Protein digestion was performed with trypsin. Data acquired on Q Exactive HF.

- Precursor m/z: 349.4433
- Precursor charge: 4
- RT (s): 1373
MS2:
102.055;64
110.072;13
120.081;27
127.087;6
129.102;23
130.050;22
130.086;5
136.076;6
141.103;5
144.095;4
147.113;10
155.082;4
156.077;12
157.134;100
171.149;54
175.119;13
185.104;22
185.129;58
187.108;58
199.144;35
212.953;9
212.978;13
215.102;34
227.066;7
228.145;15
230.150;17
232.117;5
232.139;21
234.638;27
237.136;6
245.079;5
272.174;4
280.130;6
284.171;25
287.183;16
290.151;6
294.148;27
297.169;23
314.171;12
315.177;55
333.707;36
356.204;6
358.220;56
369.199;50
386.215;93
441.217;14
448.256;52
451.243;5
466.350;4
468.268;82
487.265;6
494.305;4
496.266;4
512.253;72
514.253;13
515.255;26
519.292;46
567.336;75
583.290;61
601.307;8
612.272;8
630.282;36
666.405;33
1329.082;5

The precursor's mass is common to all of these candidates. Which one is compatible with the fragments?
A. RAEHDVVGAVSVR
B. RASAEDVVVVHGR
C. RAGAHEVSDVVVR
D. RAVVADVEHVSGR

RASAEDVVVVHGR, choice B. How many b and y ions does each candidate match? 2 for A, 15 for B, 3 for C and 4 for D.

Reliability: firm
Assignments:
175.119  y1
232.139  y2
369.199  y3
185.104  y3^2
468.268  y4
234.638  y4^2
567.336  y5
284.171  y5^2
666.405  y6
333.707  y6^2
228.145  b2
315.177  b3
386.215  b4
515.255  b5
630.282  b6
451.243  y4-NH3
496.266  y9-H2O^2
297.169  b3-H2O
612.272  b6-H2O
287.183  a3
358.220  a4
487.265  a5
171.149  int VV-CO
187.108  int DV-CO
199.144  int VV
215.102  int DV
227.066  int ED-H2O
237.136  int VH
245.079  int ED
314.171  int DVV
102.055  imm. E
110.072  imm. H